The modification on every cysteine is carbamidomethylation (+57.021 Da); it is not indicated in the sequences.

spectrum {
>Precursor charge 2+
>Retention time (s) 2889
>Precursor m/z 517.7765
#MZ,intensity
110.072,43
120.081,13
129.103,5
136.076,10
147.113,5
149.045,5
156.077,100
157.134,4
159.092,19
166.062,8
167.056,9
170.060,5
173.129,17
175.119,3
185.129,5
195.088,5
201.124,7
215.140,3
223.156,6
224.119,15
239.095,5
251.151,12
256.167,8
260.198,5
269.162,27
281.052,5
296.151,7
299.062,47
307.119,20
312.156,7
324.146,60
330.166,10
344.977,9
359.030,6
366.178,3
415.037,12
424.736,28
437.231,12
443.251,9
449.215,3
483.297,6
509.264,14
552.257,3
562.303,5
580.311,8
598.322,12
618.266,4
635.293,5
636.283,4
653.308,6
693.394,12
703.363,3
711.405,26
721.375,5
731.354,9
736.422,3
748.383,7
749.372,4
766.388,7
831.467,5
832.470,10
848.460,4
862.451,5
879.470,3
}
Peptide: WHIDTILH (confidence 0.99)
Elemental formula: C49H71N13O12; Calculated monoisotopic mass: 1033.5345 Da; Precursor error: +3.8 ppm; Matched intensity: 60%; Backbone bonds with an ion: 7 of 7; Protein's organism: Homo sapiens; Residues whose order the peaks leave open: none
Ion assignments: 156.077 y1; 269.162 y2; 483.297 y4; 598.322 y5; 711.405 y6; 848.460 y7; 424.736 y7^2+; 324.146 b2; 437.231 b3; 552.257 b4; 653.308 b5; 766.388 b6; 879.470 b7; 251.151 y2-18; 580.311 y5-18; 693.394 y6-18; 635.293 b5-18; 748.383 b6-18; 296.151 a2; 509.264 precursor-17^2+; 215.140 int. TI; 312.156 int. IDT-18; 330.166 int. IDT; 366.178 int. HID; 443.251 int. IDTI; 110.072 Imm-H; 159.092 Imm-W

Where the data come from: Species of origin: Homo sapiens. Fragmentation used: HCD.